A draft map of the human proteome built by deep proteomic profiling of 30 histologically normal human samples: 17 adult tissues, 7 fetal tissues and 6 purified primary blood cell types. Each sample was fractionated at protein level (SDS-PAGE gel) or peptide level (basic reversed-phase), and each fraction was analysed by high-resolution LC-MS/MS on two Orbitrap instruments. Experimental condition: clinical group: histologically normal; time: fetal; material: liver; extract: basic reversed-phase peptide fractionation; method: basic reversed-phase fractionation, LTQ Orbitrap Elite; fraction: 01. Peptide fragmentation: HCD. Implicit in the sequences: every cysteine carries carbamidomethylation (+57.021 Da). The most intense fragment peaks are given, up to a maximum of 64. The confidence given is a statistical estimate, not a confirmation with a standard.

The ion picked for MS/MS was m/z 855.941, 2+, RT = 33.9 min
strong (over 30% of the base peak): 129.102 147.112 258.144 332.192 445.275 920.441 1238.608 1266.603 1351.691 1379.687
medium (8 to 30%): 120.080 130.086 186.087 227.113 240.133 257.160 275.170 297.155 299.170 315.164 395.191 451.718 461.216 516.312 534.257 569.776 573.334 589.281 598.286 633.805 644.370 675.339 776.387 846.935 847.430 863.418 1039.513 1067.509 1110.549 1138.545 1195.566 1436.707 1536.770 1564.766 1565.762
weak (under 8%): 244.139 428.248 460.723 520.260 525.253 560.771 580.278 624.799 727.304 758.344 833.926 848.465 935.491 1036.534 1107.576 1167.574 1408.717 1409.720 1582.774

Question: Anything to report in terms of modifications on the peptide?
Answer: None.

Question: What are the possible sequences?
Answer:
1. SRATSTATSGFAGAIGQK, probability 99%

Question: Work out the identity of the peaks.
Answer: 120.080: imm. F, 129.102: y1-H2O, 130.086: y1-NH3, 147.112: y1, 186.087: internal GQ, 227.113: b2-NH3, 244.139: b2, 257.160: y2-H2O, 258.144: y2-NH3, 275.170: y2, 299.170: internal IGQ, 315.164: y3-NH3, 332.192: y3, 428.248: y4-NH3, 445.275: y4, 451.718: b10-H2O²⁺, 460.723: b10²⁺, 516.312: y5, 525.253: b11-H2O²⁺, 534.257: b11²⁺, 560.771: b12-H2O²⁺, 569.776: b12²⁺, 573.334: y6, 589.281: b13-H2O²⁺, 598.286: b13²⁺, 624.799: b14-H2O²⁺, 633.805: b14²⁺, 644.370: y7, 675.339: b7, 776.387: b8, 846.935: prec-H2O²⁺, 847.430: prec-NH3²⁺, 848.465: y9, 863.418: b9, 920.441: b10, 935.491: y10, 1036.534: y11, 1039.513: a11, 1067.509: b11, 1107.576: y12, 1110.549: a12, 1138.545: b12, 1167.574: a13, 1195.566: b13, 1238.608: a14, 1266.603: b14, 1351.691: a15, 1379.687: b15, 1408.717: a16, 1409.720: a16 M+1, 1436.707: b16, 1536.770: a17, 1564.766: b17, 1565.762: b17 M+1

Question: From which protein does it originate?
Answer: Peroxisomal multifunctional enzyme type 2 (HSD17B4, P51659), residues 314 to 331.